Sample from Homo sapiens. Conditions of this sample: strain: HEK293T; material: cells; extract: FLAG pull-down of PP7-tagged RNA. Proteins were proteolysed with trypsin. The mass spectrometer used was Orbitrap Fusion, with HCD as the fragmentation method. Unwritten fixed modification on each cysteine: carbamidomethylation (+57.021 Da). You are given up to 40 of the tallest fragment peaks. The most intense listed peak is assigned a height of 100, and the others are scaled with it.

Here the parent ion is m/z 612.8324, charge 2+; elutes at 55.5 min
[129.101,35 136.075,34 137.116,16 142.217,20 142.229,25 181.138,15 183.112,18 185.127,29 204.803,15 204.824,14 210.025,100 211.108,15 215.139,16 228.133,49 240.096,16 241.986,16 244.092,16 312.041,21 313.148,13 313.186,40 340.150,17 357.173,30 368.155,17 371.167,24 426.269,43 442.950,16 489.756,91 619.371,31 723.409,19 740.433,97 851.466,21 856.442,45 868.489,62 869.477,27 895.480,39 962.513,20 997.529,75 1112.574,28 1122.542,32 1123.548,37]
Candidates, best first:
#1 LNEQQSVLQR[+10.0083] [almost certain]
PTMs: a heavy SILAC label on R10
Chemical formula: C44[13C]6H87N13[15N]4O18
Monoisotopic mass: 1223.6498 Da
Precursor mass error: +0.4 ppm
Explained intensity: 38%
Protein: Structural maintenance of chromosomes protein 1A (SMC1A, Q14683)
Observed mass: 1223.650 Da
Order taken from the database: L1-N2, Q5-V7
Fragment ions:
* 185.127 = y1
* 211.108 = b2-NH3
* 228.133 = b2
* 313.186 = y2
* 340.150 = b3-NH3
* 357.173 = b3
* 426.269 = y3
* 723.409 = y6-NH3
* 740.433 = y6
* 851.466 = y7-NH3
* 868.489 = y7
* 997.529 = y8